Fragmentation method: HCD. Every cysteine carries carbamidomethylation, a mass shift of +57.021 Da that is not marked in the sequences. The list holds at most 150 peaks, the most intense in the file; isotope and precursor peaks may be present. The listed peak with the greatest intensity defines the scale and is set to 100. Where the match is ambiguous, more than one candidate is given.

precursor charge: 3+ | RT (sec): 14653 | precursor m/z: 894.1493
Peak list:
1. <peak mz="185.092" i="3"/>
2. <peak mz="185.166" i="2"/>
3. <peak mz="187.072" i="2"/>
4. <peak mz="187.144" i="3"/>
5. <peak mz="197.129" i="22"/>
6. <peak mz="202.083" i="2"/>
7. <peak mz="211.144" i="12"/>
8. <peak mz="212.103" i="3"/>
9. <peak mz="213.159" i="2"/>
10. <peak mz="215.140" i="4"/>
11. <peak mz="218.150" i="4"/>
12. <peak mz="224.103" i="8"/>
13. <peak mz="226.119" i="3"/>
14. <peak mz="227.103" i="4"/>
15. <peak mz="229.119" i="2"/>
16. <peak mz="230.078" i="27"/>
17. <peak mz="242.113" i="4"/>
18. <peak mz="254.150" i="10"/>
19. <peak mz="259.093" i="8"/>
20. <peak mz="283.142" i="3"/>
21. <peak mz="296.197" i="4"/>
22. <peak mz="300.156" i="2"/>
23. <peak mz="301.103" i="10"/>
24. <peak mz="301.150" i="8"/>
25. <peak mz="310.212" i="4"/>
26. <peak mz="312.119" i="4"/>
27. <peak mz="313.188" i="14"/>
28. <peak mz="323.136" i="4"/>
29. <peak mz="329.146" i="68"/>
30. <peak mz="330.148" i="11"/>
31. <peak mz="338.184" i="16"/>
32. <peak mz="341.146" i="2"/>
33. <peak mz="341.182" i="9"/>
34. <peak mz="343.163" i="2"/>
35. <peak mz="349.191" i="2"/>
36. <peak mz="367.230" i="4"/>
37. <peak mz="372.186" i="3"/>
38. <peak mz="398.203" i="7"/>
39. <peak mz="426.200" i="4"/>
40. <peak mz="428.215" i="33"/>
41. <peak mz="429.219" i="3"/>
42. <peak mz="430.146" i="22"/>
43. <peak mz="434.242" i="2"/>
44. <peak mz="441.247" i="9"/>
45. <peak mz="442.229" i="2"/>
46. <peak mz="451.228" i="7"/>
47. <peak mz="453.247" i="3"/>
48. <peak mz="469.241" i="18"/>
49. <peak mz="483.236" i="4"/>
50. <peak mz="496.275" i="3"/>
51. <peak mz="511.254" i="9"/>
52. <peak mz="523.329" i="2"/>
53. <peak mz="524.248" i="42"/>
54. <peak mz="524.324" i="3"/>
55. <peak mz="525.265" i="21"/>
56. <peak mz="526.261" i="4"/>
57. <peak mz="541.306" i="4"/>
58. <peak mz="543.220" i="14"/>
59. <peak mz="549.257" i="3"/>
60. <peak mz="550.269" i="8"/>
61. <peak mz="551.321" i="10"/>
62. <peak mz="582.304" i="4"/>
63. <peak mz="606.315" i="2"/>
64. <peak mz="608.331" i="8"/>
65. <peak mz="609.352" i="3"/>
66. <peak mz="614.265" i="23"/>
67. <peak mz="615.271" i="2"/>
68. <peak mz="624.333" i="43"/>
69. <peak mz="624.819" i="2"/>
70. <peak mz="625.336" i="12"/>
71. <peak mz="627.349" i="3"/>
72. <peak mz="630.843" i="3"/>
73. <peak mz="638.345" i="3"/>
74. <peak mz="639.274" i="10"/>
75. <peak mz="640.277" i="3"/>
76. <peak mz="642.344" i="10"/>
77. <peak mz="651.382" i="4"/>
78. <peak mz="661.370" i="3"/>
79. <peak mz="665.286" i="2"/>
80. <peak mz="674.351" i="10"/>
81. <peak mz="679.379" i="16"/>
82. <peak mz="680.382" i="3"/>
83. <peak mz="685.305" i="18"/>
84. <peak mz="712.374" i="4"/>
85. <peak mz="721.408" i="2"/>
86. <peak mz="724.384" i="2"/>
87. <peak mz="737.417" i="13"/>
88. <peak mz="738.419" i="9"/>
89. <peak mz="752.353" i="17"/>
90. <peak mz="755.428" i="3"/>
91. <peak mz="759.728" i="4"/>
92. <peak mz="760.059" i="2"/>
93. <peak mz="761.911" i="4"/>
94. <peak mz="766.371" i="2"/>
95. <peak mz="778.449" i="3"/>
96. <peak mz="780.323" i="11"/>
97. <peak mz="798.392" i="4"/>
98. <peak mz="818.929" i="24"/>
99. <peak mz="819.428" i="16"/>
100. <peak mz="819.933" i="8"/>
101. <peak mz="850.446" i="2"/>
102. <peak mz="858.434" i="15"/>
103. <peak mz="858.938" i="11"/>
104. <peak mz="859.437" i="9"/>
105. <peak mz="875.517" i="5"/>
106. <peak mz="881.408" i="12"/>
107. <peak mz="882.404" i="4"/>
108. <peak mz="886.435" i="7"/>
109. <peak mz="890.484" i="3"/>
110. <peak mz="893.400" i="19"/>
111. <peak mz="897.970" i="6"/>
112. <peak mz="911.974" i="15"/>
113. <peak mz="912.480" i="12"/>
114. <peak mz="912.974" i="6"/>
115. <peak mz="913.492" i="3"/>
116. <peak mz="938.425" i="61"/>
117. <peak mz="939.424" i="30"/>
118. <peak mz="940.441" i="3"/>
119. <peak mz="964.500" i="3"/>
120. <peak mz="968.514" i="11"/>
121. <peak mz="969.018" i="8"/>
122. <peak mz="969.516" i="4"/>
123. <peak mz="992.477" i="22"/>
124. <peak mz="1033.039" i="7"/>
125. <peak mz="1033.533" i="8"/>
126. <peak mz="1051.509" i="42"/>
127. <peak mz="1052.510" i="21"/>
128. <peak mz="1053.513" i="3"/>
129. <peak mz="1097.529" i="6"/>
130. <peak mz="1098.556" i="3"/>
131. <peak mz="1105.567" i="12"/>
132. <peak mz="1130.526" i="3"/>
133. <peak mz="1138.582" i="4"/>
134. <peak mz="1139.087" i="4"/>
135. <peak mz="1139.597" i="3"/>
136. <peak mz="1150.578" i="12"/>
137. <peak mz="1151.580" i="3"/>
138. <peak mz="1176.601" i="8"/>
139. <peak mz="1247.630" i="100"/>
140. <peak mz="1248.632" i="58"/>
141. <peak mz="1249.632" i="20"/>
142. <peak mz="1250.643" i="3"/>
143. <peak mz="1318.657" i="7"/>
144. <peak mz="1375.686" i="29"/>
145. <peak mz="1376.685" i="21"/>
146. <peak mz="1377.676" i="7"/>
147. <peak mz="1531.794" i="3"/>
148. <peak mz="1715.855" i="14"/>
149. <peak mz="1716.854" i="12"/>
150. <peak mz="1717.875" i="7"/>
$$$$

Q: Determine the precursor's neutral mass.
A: 2679.426 Da, found by subtracting 1.00728 from the m/z and multiplying the difference by 3.

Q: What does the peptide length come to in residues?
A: A total of 26 residues.

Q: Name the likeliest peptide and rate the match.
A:
- NDVVITIPLPSGVGAPVIGEIDGEYR (99%)

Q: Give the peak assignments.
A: 338.184 y2, 524.248 y4, 639.274 y5, 752.353 y6, 881.408 y7, 938.425 y8, 1051.509 y9, 526.261 y9^2, 1150.578 y10, 1247.630 y11, 1318.657 y12, 1375.686 y13, 1531.794 y15, 1715.855 y17, 858.434 y17^2, 230.078 b2, 329.146 b3, 428.215 b4, 541.306 b5, 642.344 b6, 755.428 b7, 312.119 b3-NH3, 624.333 b6-H2O, 737.417 b7-H2O, 202.083 a2, 301.150 a3, 185.092 PS internal, 185.166 VI-CO internal, 187.072 GE internal, 187.144 IT-CO internal, 197.129 PV internal, 211.144 IP internal, 213.159 VI internal, 215.140 IT internal, 224.103 PSG-H2O internal, 226.119 GAP internal, 229.119 ID internal, 242.113 PSG internal, 300.156 IGE internal, 310.212 PVI internal, 341.182 PSGV internal, 398.203 PSGVG internal, 469.241 PSGVGA internal, 496.275 PVIGE internal, 551.321 PLPSGV internal, 330.148 b3+i, 429.219 b4+i, 625.336 b6-H2O+i, 640.277 y5+i, 738.419 b7-H2O+i, 858.938 y17^2+i, 859.437 y17^2+2i, 882.404 y7+i, 939.424 y8+i, 1052.510 y9+i, 1053.513 y9+2i, 1151.580 y10+i, 1248.632 y11+i, 1249.632 y11+2i, 1250.643 y11+3i, 1376.685 y13+i, 1716.854 y17+i

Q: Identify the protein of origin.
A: Coatomer subunit delta (ARCN1, P48444), residues 405 to 430.

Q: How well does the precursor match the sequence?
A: By calculation the m/z is 894.1446, which means an error of +5.3 ppm.

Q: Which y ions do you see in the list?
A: y2, y4, y5, y6, y7, y8, y9, y10, y11, y12, y13, y15 and y17.

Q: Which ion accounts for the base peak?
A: The ion observed at m/z 1247.630 is y11. It represents the last 11 residues (PVIGEIDGEYR), charge 1+.